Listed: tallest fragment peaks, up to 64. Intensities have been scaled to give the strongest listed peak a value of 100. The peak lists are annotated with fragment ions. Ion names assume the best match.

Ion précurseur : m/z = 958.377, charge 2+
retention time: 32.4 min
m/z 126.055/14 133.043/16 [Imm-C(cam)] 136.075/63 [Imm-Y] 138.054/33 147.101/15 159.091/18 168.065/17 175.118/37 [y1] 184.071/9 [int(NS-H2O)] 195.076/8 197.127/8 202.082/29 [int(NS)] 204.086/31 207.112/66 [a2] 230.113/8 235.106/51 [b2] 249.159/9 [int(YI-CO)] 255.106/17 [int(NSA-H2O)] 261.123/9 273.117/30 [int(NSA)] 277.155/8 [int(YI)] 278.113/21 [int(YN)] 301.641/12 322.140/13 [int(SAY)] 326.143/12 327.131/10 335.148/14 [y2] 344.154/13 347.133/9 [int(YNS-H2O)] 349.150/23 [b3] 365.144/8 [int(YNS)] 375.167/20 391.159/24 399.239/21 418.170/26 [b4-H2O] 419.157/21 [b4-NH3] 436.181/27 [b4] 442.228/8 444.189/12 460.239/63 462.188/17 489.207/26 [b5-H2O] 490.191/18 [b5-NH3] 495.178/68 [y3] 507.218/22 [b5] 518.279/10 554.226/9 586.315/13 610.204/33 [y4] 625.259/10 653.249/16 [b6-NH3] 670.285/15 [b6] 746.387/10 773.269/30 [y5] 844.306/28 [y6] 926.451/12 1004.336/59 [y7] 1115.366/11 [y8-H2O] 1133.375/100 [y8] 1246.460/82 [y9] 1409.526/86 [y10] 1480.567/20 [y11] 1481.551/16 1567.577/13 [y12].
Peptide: AYNSAYIEC[+57.0215]AYDC[+57.0215]C[+57.0215]R
Confidence in the match: 0.99
Alternatives: -
Modifications: carbamidomethylation on C9, carbamidomethylation on C13 and carbamidomethylation on C14
Formula: C79H114N22O28S3
Bond coverage: 13 of 14
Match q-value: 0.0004
Protein: Mucin-2 (Fcgbpl1, E9PVG8)
Residues: 665-679
Order taken from the database: A1-Y2

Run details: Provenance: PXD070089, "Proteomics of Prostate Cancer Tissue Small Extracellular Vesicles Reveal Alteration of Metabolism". Species sampled: Mus musculus. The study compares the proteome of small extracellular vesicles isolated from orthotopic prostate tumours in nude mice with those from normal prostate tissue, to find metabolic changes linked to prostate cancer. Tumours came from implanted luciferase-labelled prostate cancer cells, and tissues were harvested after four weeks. Conditions of this sample: material: prostate tissue small extracellular vesicles; extract: ultracentrifugation with iodixanol density cushion. Digestion enzyme: trypsin. For these measurements the instrument was Q Exactive HF and fragmentation was done by HCD.